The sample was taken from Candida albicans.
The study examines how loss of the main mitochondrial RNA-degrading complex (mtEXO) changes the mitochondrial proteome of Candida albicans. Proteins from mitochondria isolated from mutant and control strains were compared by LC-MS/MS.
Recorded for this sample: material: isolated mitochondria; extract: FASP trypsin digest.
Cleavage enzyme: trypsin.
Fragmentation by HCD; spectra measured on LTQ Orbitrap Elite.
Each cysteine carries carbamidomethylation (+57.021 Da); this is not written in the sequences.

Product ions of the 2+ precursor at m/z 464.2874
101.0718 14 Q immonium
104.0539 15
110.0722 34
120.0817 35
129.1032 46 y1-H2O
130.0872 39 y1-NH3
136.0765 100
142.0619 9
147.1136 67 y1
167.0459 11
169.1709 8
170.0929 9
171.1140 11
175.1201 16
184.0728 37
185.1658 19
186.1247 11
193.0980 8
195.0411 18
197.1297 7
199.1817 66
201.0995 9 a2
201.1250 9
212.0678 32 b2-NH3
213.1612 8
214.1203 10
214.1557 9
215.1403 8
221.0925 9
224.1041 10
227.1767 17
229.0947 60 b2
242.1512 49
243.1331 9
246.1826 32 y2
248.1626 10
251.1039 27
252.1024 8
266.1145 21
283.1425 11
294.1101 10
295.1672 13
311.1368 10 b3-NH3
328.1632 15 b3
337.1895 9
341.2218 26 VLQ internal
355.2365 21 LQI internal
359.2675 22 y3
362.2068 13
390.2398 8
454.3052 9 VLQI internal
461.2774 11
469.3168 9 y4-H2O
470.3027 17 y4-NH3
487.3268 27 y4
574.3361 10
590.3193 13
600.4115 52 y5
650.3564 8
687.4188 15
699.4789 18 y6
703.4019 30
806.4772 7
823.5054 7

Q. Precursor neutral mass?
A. Evaluating 2 × (m/z − 1.00728) gives 926.560 Da.

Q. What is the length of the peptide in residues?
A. 8 residues long.

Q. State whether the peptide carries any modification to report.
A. No modification to report.

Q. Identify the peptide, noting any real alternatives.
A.
1) NNVLQIVK: 99%

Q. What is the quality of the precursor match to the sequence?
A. The mass error is +5.7 ppm, as the calculated m/z is 464.2847.